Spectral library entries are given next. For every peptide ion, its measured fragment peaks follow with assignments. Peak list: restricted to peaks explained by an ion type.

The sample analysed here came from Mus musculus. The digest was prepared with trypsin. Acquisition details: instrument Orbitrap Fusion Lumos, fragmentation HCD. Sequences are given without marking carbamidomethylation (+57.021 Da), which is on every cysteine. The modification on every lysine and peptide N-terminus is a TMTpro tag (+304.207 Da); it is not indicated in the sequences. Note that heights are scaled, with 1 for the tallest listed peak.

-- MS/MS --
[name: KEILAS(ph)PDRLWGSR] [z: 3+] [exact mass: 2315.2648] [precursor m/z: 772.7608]
# peak_mz,norm. int.,ion
159.092,0.021,immonium W
175.119,0.063,y1+
305.214,0.097,cleaved tag
319.172,0.019,y3+
369.262,0.021,b1++
387.722,0.091,y6++
433.783,0.058,b2++
490.326,0.052,b3++
493.762,0.151,y8++
505.251,0.028,y4+
528.272,0.019,y9-H3PO4++
546.867,0.029,b4++
563.791,0.022,y10-H3PO4++
582.391,0.016,b5++
616.896,0.041,b6-H3PO4++
618.336,0.054,y5+
676.873,0.025,y12-H3PO4++
714.405,0.021,b7++
737.515,0.015,b1+
740.102,1.000,p-H3PO4+++
757.409,0.026,y6-NH3+
774.436,0.072,y6+
866.555,0.028,b2+
969.490,0.023,y8-NH3+
979.640,0.016,b3+
986.517,0.021,y8+
999.566,0.020,b11++
1055.537,0.018,y9-H3PO4+
1232.782,0.029,b6-H3PO4+
P(correct): 0.99

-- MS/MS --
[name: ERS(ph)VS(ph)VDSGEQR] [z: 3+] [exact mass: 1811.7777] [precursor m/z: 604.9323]
# peak_mz,norm. int.,ion
112.087,0.131,immonium R-NH3
175.119,0.437,y1+
286.151,0.110,y2-NH3+
295.682,0.246,b2++
303.177,0.707,y2+
305.214,0.403,cleaved tag
330.193,0.640,b3-H3PO4++
379.182,0.219,b3++
379.727,0.318,b4-H3PO4++
434.256,0.133,b1+
463.226,0.316,b5-H3PO4++
570.273,0.145,b7-H3PO4++
572.273,0.282,p-H3PO4+++
576.273,1.000,y5+
691.299,0.440,y6+
790.367,0.195,y7+
859.389,0.335,y8-H3PO4+
958.456,0.160,y9-H3PO4+
P(correct): 0.99

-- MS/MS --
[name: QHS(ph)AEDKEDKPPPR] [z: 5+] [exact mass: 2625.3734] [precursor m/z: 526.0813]
# peak_mz,norm. int.,ion
110.071,0.302,immonium H
175.119,0.109,y1+
285.669,0.109,b2++
305.214,0.165,cleaved tag
320.180,0.174,b3-H3PO4++
352.197,0.043,y3-NH3+
355.698,0.048,b4-H3PO4++
405.278,0.042,a1+
433.273,0.422,b1+
449.249,0.049,y4-NH3+
449.793,0.146,y5++
466.277,0.131,y4+
506.486,1.000,p-H3PO4^5
506.687,0.802,p-H3PO4^5 iso1
506.887,0.192,p-H3PO4^5 iso2
507.088,0.064,p-H3PO4^5 iso3
507.307,0.038,y6++
522.481,0.037,p-H2O^5
563.997,0.094,y9+++
607.011,0.121,y10+++
630.690,0.154,y11+++
P(correct): 0.99